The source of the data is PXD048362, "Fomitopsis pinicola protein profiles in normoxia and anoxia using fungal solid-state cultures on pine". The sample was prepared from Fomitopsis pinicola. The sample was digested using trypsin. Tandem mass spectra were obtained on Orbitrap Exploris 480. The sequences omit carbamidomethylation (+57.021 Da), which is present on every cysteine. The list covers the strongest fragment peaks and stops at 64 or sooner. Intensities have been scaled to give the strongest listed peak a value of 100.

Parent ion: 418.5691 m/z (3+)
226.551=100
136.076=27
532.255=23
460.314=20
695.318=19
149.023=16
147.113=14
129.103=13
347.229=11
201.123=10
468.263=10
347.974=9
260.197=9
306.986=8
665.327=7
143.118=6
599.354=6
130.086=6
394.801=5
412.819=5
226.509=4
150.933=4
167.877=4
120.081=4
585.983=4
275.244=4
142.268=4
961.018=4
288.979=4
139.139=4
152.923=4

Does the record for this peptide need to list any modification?
Yes, it is modified: oxidation on M1.

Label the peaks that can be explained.
147.113  y(1) +K
260.197  y(2) +L
347.229  y(3) +S
460.314  y(4) +L
532.255  b(4)
695.318  b(5) +Y
129.103  y(1)-H2O
130.086  y(1)-NH3
136.076  immonium Y

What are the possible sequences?
M(+15.99)RLDYVLSLK (0.99)

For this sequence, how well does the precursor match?
Computed m/z 418.5689, giving +0.4 ppm error.

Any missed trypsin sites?
The sequence shows 1: after R2.

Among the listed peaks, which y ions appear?
y1, y2, y3 and y4.

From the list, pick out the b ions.
b4 and b5.